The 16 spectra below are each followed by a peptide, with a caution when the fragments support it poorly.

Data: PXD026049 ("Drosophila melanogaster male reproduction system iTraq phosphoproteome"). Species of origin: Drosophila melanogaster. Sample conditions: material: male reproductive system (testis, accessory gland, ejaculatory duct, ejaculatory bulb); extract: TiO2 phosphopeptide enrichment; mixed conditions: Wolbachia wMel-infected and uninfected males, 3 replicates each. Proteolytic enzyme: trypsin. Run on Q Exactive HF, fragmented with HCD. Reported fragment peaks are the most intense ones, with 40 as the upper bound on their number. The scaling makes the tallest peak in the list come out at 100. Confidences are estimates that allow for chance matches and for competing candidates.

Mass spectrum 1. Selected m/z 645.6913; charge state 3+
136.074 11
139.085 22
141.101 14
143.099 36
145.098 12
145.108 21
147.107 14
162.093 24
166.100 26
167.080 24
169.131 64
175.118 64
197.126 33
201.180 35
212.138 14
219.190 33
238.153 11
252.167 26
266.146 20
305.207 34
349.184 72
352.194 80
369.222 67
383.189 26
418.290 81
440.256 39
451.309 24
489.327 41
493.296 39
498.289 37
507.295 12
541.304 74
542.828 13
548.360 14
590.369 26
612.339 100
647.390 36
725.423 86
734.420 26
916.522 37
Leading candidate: (+304.21)-IATGSLS(+79.97)PVLATAPPR (95%)
Assignments: 169.13: internal-PV-CO; 175.12: y1; 197.13: internal-PV; 266.15: internal-APP; 305.21: intact tag; 352.19: y3-NH3; 369.22: y3; 418.29: b1; 440.26: y4; 489.33: b2; 541.30: y5; 590.37: b3; 612.34: y6; 647.39: b4; 725.42: y7; 734.42: b5; 916.52: b7-H3PO4

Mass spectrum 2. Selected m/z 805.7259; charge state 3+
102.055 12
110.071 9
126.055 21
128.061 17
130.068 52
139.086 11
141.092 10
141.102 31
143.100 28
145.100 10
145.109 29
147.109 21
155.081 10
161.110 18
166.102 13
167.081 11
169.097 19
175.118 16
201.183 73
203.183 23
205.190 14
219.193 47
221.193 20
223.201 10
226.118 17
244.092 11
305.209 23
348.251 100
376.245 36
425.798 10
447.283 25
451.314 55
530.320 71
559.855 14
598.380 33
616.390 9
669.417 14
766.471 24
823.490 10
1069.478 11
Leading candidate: (+304.21)-AAT(+79.97)PTNEFSSDSGPAFK(+304.21) (95%)
Assignments: 102.06: E immonium; 226.12: internal-GPA; 305.21: intact tag; 348.25: a1; 376.25: b1; 447.28: b2; 451.31: y1; 530.32: b3-H3PO4; 598.38: y2; 669.42: y3; 766.47: y4; 823.49: y5; 1069.48: b7

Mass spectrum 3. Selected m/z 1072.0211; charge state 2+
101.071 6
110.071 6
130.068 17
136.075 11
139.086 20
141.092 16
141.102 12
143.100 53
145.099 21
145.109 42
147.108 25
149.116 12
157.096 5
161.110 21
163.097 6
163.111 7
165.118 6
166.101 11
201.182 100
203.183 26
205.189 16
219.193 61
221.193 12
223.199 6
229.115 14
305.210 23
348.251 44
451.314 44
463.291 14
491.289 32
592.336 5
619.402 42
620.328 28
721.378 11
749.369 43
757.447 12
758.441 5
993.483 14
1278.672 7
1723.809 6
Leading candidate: (+304.21)-WEEPFYGGSS(+79.97)PAK(+304.21) (80%); or (+304.21)-WEEPFYGGS(+79.97)SPAK(+304.21) (10%); or (+304.21)-WEEPFY(+79.97)GGSSPAK(+304.21) (5%)
The peaks do not settle the modification site.
Assignments (top candidate): 136.08: Y immonium; 305.21: intact tag; 451.31: y1; 463.29: a1; 491.29: b1; 592.34: a2; 619.40: y3; 620.33: b2; 721.38: a3; 749.37: b3; 993.48: b5

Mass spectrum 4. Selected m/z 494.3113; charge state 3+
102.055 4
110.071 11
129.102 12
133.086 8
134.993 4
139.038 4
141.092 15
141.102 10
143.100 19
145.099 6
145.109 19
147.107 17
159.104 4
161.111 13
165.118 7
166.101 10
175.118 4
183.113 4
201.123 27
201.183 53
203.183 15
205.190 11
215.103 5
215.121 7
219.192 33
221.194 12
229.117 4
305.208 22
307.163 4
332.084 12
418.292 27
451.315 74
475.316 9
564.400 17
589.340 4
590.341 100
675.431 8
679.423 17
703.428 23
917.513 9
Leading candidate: (+304.21)-IGDIVDIK(+304.21) (90%); or (+304.21)-LGDLVDLK(+304.21) (5%)
The sequence fits with Ile and with Leu.
Assignments (top candidate): 201.12: internal-DI-CO; 215.10: internal-VD; 229.12: internal-DI; 305.21: intact tag; 418.29: b1; 451.32: y1; 475.32: b2; 564.40: y2; 590.34: b3; 675.43: a4; 679.42: y3; 703.43: b4; 917.51: b6

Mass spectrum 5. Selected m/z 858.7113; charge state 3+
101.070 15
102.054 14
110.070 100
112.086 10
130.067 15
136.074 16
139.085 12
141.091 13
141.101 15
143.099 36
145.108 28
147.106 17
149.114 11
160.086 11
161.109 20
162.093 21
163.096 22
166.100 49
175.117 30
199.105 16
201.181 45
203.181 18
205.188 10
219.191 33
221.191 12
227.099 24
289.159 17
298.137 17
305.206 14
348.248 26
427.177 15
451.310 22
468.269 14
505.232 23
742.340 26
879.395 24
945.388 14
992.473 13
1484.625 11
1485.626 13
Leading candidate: (+304.21)-YC(+57.02)NHLPEAELAQGS(+79.97)DSENR (90%)
Assignments: 101.07: Q immonium; 102.05: E immonium; 110.07: H immonium; 112.09: R-NH3 immonium; 136.07: Y immonium; 175.12: y1; 289.16: y2; 298.14: internal-PEA; 305.21: intact tag; 427.18: internal-PEAE; 468.27: b1; 505.23: y4; 742.34: b3; 879.40: b4; 945.39: y9-H3PO4; 992.47: b5; 1484.63: y14-H3PO4; 1485.63: y14-H3PO4+i

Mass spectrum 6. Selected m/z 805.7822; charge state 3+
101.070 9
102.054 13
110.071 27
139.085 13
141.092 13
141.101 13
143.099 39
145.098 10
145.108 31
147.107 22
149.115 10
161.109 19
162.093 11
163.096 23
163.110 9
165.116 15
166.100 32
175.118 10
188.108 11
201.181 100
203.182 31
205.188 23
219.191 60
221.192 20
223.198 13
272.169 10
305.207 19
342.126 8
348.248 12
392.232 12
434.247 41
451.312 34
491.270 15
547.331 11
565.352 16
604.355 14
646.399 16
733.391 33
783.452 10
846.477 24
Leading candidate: (+304.21)-EGLELPEDESEK(+304.21)K(+304.21) (99%)
Assignments: 102.05: E immonium; 305.21: intact tag; 434.25: b1; 451.31: y1; 491.27: b2; 604.36: b3; 733.39: b4; 846.48: b5

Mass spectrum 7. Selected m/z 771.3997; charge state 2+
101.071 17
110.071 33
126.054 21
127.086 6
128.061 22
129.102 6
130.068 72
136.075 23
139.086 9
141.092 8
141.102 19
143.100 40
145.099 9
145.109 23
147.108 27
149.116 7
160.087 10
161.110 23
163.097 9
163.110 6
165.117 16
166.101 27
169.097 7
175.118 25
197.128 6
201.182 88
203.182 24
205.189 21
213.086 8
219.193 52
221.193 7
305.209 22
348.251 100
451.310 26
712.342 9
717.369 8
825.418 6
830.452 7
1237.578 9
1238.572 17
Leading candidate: (+304.21)-YEDIPVTNMR (90%)
Assignments: 136.08: Y immonium; 175.12: y1; 305.21: intact tag; 712.34: b3; 717.37: y6; 825.42: b4; 830.45: y7

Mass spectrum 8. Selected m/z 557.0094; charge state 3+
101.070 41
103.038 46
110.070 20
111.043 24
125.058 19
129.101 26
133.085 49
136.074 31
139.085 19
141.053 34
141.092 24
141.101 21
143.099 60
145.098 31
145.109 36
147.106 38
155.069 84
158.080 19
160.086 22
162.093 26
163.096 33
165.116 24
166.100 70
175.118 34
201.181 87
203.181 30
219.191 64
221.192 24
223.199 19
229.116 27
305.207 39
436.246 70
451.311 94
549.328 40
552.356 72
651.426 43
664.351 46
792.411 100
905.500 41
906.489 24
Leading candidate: (+304.21)-MIDQLLVTK(+304.21) (99%)
Assignments: 101.07: Q immonium; 305.21: intact tag; 436.25: b1; 451.31: y1; 549.33: b2; 552.36: y2; 651.43: y3; 664.35: b3; 792.41: b4; 905.50: b5

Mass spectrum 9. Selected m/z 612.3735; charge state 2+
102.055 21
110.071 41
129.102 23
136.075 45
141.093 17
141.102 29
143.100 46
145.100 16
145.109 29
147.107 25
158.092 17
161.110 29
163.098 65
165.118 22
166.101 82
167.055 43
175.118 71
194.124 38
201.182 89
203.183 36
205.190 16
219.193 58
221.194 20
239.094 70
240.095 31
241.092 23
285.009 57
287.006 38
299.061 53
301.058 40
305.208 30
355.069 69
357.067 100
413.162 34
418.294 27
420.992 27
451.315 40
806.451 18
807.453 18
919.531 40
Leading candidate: (+304.21)-LSNVFLAR (90%)
Assignments: 158.09: y1-NH3; 175.12: y1; 418.29: b1; 806.45: y7; 807.45: y7+i

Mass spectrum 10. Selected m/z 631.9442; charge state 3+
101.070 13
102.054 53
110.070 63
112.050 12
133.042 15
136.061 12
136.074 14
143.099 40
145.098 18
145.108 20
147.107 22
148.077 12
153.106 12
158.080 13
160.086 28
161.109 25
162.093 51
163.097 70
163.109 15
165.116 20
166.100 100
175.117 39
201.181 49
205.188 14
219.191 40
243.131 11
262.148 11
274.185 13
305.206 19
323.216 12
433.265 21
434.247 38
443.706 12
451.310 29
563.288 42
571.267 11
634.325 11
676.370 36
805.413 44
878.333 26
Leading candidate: (+304.21)-EELEIGC(+57.02)NES(+79.97)SSR (65%); or (+304.21)-EELEIGC(+57.02)NESS(+79.97)SR (30%); or (+304.21)-EELEIGC(+57.02)NESSS(+79.97)R (5%)
The peaks do not settle the modification site.
Assignments (top candidate): 102.05: E immonium; 133.04: C(cam) immonium; 175.12: y1; 262.15: y2; 305.21: intact tag; 434.25: b1; 563.29: b2; 676.37: b3; 805.41: b4; 878.33: y8-H3PO4

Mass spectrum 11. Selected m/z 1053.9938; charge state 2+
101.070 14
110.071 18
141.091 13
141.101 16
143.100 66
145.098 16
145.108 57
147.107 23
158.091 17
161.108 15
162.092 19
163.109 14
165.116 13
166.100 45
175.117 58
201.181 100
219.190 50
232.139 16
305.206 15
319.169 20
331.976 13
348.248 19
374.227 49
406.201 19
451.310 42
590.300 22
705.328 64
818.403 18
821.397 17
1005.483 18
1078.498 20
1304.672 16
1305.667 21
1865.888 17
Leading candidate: (+304.21)-S(+79.97)SEDLLEQSQSLSSGR (95%)
Assignments: 101.07: Q immonium; 158.09: y1-NH3; 175.12: y1; 232.14: y2; 319.17: y3; 406.20: y4; 590.30: b3-H3PO4; 705.33: b4-H3PO4; 821.40: y8; 1078.50: y10; 1304.67: y12; 1305.67: y12+i

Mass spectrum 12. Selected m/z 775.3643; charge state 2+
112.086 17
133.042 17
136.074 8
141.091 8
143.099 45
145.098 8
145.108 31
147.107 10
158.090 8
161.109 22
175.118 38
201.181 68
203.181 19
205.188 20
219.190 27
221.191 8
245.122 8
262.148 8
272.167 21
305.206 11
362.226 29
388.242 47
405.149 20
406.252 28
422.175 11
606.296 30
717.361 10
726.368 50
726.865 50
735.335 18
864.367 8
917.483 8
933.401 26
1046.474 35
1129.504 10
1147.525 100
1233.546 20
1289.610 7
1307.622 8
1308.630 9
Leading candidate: (+304.21)-TIS(+79.97)EEALC(+57.02)SR (98%)
Assignments: 112.09: R-NH3 immonium; 133.04: C(cam) immonium; 158.09: y1-NH3; 175.12: y1; 245.12: y2-NH3; 262.15: y2; 405.15: y3-NH3; 406.25: b1; 422.18: y3; 606.30: y5; 726.37: precursor-H3PO4(2+); 726.87: precursor-H3PO4(2+)+i; 735.34: y6; 864.37: y7; 917.48: b6-H3PO4; 933.40: y8-H3PO4; 1046.47: y9-H3PO4

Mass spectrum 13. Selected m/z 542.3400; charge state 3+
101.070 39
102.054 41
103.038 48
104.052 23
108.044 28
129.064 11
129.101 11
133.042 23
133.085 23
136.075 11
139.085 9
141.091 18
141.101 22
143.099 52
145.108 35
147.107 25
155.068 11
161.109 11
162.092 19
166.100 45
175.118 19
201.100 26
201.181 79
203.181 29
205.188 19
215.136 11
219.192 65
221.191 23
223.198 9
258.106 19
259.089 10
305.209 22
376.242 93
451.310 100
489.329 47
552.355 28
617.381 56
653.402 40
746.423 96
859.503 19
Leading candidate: (+304.21)-ALQEILTTK(+304.21) (99%)
Assignments: 101.07: Q immonium; 102.05: E immonium; 305.21: intact tag; 376.24: b1; 451.31: y1; 489.33: b2; 552.36: y2; 617.38: b3; 653.40: y3; 746.42: b4; 859.50: b5

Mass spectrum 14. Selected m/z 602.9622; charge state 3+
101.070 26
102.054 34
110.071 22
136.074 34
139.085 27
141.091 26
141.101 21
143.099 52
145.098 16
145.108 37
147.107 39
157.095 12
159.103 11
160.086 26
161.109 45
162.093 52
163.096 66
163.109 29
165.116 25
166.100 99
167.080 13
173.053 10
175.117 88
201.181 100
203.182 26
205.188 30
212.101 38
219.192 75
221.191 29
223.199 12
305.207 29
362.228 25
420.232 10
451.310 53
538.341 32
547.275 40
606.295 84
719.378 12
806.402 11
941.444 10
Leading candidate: (+304.21)-GEDLSPNQDGSIDR (90%)
Assignments: 101.07: Q immonium; 102.05: E immonium; 175.12: y1; 305.21: intact tag; 362.23: b1; 547.28: y5; 606.30: b3; 719.38: b4; 806.40: b5

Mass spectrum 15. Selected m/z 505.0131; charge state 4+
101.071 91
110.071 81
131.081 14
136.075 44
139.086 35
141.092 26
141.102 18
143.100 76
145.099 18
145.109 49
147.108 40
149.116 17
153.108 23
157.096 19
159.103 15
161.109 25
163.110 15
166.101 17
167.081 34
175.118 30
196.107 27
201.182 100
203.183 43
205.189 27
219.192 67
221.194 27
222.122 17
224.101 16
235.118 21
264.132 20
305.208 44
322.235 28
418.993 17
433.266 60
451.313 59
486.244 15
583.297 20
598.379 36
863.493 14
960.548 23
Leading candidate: (+304.21)-QTGTTS(+79.97)PPHQFK(+304.21) (55%); or (+304.21)-QT(+79.97)GTTSPPHQFK(+304.21) (15%); or (+304.21)-QTGTT(+79.97)SPPHQFK(+304.21) (10%); or (+304.21)-QTGT(+79.97)TSPPHQFK(+304.21) (10%)
The peaks do not settle the modification site.
Assignments (top candidate): 101.07: Q immonium; 110.07: H immonium; 305.21: intact tag; 433.27: b1; 451.31: y1; 598.38: y2; 863.49: y4; 960.55: y5

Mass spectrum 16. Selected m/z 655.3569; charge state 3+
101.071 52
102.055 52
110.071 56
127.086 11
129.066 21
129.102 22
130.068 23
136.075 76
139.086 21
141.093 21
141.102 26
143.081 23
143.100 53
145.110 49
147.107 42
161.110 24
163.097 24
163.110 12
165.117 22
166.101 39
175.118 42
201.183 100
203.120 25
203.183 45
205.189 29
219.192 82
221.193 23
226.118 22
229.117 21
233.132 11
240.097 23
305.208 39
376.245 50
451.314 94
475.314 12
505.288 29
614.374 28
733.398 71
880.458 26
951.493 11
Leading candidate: (+304.21)-AELDFAAAEQYK(+304.21) (99%)
Assignments: 101.07: Q immonium; 102.06: E immonium; 136.08: Y immonium; 305.21: intact tag; 376.25: b1; 451.31: y1; 505.29: b2; 614.37: y2; 733.40: b4; 880.46: b5; 951.49: b6